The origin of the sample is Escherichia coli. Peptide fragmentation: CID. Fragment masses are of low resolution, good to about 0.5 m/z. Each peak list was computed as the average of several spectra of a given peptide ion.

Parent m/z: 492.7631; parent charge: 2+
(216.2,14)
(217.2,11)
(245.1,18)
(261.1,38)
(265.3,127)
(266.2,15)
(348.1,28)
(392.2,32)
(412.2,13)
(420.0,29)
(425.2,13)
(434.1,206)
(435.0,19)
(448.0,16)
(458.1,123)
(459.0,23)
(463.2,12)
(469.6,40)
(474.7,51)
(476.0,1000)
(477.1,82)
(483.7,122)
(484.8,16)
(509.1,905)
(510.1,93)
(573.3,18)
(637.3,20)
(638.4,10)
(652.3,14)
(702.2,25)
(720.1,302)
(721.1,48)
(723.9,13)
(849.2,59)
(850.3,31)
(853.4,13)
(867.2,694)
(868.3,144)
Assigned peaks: 261.1: b2, 265.3: y2, 348.1: b3, 458.1: b4-H2O, 476.0: b4, 477.1: b4 M+1, 483.7: precursor-H2O^2+, 509.1: y4, 510.1: y4 M+1, 702.2: b6-H2O, 720.1: b6, 721.1: b6 M+1, 849.2: b7-H2O, 867.2: b7, 868.3: b7 M+1
Peptide call: FLSQPFFV, probability 0.99
Modified residues: none; Formula: C51H69N9O11; Matched intensity: 85%; Protein match: ATP synthase subunit beta (atpD, P0ABB4); Order taken from the database: F1-L2, P5-F6